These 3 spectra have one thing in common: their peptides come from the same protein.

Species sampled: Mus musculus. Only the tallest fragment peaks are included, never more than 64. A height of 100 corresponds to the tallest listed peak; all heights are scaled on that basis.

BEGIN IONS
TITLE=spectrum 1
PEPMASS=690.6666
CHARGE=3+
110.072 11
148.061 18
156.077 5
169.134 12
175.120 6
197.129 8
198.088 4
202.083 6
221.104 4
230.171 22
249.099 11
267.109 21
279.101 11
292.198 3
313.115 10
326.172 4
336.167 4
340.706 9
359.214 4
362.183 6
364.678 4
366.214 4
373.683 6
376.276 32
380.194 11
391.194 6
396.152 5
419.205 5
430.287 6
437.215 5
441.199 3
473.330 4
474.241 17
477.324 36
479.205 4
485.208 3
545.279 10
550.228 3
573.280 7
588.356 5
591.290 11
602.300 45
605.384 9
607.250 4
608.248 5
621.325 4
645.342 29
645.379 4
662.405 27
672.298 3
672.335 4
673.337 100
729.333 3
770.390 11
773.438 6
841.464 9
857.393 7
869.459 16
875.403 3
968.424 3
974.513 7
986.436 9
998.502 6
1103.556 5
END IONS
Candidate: [TMT6plex]-EDAGAPVEDS[Phospho]QGQTK[TMT6plex] 99%
Peaks accounted for: internal-PV-CO at 169.134, internal-PV at 197.129, whole tag at 230.171, internal-PVE at 326.172, b1 at 359.214, y1 at 376.276, internal-PVED at 441.199, b2 at 474.241, y2 at 477.324, b3 at 545.279, y3-NH3 at 588.356, b4 at 602.300, y3 at 605.384, a5 at 645.342, y4-NH3 at 645.379, y4 at 662.405, b5 at 673.337, b6 at 770.390, y5-NH3 at 773.438, a7 at 841.464, b7 at 869.459, y7-H3PO4 at 974.513, b8 at 998.502, y8-H3PO4 at 1103.556

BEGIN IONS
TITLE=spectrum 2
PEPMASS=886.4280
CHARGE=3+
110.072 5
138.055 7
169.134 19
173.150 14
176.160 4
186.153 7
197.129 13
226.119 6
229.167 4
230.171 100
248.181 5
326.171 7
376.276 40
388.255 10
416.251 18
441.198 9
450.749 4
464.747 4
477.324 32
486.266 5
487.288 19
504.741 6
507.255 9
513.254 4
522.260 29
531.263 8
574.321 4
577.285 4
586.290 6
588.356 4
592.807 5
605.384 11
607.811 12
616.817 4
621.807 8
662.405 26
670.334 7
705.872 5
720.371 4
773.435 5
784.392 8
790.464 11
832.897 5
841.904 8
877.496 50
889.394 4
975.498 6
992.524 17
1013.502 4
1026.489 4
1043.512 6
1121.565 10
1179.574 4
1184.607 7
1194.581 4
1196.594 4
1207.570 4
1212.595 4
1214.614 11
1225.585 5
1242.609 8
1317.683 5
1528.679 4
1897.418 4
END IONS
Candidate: [TMT6plex]-WASS[Phospho]REDAGAPVEDSQGQTK[TMT6plex] 90% / [TMT6plex]-WAS[Phospho]SREDAGAPVEDSQGQTK[TMT6plex] 10%
Peaks accounted for for the first candidate: internal-PV-CO at 169.134, internal-PV at 197.129, internal-GAP at 226.119, whole tag at 230.171, internal-PVE at 326.171, y1 at 376.276, a1 at 388.255, b1 at 416.251, internal-PVED at 441.198, b6-H3PO4 2+ at 464.747, y2 at 477.324, b2 at 487.288, b7-H3PO4 2+ at 522.260, b3 at 574.321, b9-H3PO4 2+ at 586.290, y3-NH3 at 588.356, y3 at 605.384, b10-H3PO4 2+ at 621.807, y4 at 662.405, b11-H3PO4 2+ at 670.334, y5-NH3 at 773.435, b13-H3PO4 2+ at 784.392, y5 at 790.464, b14-H3PO4 2+ at 841.904, y6 at 877.496, y7-NH3 at 975.498, y7 at 992.524, b7-H3PO4 at 1043.512, y8 at 1121.565, b10-H3PO4 at 1242.609, y10 at 1317.683

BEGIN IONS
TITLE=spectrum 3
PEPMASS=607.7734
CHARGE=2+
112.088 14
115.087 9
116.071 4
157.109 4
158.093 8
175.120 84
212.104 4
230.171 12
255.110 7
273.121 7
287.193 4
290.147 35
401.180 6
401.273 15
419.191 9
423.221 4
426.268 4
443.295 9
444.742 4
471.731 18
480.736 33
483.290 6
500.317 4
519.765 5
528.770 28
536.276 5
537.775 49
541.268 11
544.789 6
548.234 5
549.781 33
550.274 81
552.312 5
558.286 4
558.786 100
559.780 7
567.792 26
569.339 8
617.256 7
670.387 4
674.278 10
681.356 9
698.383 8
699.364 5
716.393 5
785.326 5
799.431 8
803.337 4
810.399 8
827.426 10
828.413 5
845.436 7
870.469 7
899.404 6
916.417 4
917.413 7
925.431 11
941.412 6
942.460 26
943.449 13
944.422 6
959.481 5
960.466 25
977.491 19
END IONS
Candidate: [TMT6plex]-GRGS[Phospho]EEDR 99%
Peaks accounted for: imm R-NH3 at 112.088, y1-H2O at 157.109, y1-NH3 at 158.093, y1 at 175.120, whole tag at 230.171, y2-NH3 at 273.121, b1 at 287.193, y2 at 290.147, y3-H2O at 401.180, y3 at 419.191, b2-NH3 at 426.268, b2 at 443.295, b7-H3PO4 2+ at 471.731, b3-NH3 at 483.290, b3 at 500.317, y4 at 548.234, precursor-H3PO4 2+ at 558.786, b4-H3PO4 at 569.339, y5-H3PO4 at 617.256, y6-H3PO4 at 674.278, b5-H3PO4 at 698.383, b6-H3PO4 at 827.426, b7-H3PO4 at 942.460, b7-H3PO4 iso1 at 943.449

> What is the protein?
Secretogranin-1 (Chgb, P16014).

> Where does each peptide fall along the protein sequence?
WASSREDAGAPVEDSQGQTK (97-116), EDAGAPVEDSQGQTK (102-116), GRGSEEDR (362-369).

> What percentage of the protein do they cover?
28 out of 677 residues (4%).